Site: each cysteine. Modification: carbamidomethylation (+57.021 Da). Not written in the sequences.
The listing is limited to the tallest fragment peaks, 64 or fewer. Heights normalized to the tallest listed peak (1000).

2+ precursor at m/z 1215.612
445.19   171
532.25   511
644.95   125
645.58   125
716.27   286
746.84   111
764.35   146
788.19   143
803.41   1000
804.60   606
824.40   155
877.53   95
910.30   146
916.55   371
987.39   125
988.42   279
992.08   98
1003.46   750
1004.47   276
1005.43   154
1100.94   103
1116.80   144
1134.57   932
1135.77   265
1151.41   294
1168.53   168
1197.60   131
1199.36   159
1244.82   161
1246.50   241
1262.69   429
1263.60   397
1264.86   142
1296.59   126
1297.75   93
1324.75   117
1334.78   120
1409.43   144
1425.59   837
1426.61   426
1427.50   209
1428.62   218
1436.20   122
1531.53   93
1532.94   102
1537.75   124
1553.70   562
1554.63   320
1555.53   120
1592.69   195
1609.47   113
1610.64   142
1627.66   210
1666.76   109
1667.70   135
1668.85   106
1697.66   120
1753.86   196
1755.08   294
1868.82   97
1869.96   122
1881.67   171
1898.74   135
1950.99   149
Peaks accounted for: 803.41 -> y8; 1134.57 -> y11; 1425.59 -> y13; 1003.46 -> y10; 804.60 -> y8 iso1; 1553.70 -> y14; 532.25 -> y5; 1262.69 -> y12; 1426.61 -> y13 iso1; 1263.60 -> y12 iso1; 916.55 -> y9; 1554.63 -> y14 iso1; 1151.41 -> b10-NH3; 716.27 -> y7; 988.42 -> b9-NH3; 1004.47 -> y10 iso1; 1627.66 -> b14; 1753.86 -> y16; 445.19 -> y4; 1168.53 -> b10; 1005.43 -> b9; 764.35 -> b7; 1610.64 -> b14-NH3; 1667.70 -> y15 iso1; 1898.74 -> b17; 1296.59 -> b11; 987.39 -> b9-H2O; 1697.66 -> b15-NH3; 1666.76 -> y15; 1100.94 -> y20²⁺; 992.08 -> y18²⁺; 877.53 -> y16²⁺ or b8; 1297.75 -> b11 iso1
Best candidate: TQFADNSLQYQMSLSALSGQIK
Confidence: high
Modified residues: none; Matched intensity: 69%; Bonds covered: 14 of 21; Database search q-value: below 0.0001; From protein: Flagellar basal body rod protein FlgB (flgB, P0ABW9); Location: 107-128; Protein's organism: Escherichia coli; Measured neutral mass: 2429.209 Da; Order not fixed by the main ion series: T1-Q2, F3-A4, D5-N6, A16-L17, G19-K22

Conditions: The sample was prepared from Escherichia coli. For digestion, trypsin was used. Peptides were fragmented with CID and the spectra were recorded on LTQ Orbitrap Elite. Fragment masses are of low resolution, good to about 0.5 m/z.